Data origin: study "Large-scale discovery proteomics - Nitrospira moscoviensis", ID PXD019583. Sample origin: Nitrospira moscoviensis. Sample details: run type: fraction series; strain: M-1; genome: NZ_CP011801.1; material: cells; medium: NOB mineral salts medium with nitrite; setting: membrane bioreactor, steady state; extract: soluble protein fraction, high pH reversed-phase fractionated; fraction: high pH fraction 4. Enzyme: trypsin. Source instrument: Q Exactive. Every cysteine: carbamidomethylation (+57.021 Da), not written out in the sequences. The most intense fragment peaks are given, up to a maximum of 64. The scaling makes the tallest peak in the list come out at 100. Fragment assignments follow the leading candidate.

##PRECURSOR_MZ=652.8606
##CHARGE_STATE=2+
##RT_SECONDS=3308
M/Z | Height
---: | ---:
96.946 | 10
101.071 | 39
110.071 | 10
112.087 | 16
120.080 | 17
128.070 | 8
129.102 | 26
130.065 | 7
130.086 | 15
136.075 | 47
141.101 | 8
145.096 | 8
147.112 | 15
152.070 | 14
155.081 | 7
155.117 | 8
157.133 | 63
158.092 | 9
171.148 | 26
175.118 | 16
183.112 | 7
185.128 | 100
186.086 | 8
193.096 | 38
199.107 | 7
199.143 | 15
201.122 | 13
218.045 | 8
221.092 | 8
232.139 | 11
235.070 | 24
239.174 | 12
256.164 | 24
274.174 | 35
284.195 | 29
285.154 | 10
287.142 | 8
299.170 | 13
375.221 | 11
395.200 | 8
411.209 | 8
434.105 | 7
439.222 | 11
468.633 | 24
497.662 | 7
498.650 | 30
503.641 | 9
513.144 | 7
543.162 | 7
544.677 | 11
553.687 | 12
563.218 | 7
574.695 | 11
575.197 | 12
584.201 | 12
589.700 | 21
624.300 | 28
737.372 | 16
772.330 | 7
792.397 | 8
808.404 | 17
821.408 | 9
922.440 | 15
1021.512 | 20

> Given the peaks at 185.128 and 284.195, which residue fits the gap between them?
Subtraction gives 99.067, which matches the residue mass of valine (V) (99.068).

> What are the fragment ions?
185.13 [b2+] | 157.13 [a2+] | 136.08 [Imm-Y] | 101.07 [Imm-Q] | 284.20 [b3+] | 624.30 [y5+] | 129.10 [y1-H2O+] | 1021.51 [y9+] | 808.40 [y7+] | 737.37 [y6+] | 922.44 [y8+] | 130.09 [y1-NH3+] | 147.11 [y1+] | 299.17 [internal NAL] | 439.22 [y3+] | 285.15 [internal VNA]

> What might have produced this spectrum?
ALVVNALGQYEK [firm, 99%]

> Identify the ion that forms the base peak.
You are looking at b2+ at m/z 185.128, which corresponds to the first 2 residues (AL), charge 1+.

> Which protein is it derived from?
Protein argonaute (NITMOv2_3729, A0A0K2GGQ5), residues 310 to 321.